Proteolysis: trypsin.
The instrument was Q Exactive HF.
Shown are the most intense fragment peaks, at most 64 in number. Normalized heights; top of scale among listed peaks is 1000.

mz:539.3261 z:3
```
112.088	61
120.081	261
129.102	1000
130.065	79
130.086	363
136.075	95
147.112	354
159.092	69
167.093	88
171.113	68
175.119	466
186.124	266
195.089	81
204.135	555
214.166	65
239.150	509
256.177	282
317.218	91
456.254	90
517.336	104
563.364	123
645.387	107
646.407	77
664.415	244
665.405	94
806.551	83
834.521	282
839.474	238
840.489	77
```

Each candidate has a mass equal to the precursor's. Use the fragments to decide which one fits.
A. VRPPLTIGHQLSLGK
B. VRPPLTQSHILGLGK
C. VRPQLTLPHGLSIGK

Best fit: A
Matched b and y ion counts: 10 for A, 6 for B and 5 for C.

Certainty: 0.99
Interpreted peaks: 147.112 (y1), 204.135 (y2), 317.218 (y3), 517.336 (y5), 645.387 (y6), 839.474 (y8), 256.177 (b2), 563.364 (b5), 664.415 (b6), 834.521 (b8), 129.102 (y1-H2O), 130.086 (y1-NH3), 186.124 (y2-H2O), 239.150 (b2-NH3), 120.081 (b2-NH3²⁺), 646.407 (b6-H2O), 167.093 (GH-CO internal), 171.113 (IG internal), 195.089 (GH internal), 112.088 (imm(R-NH3))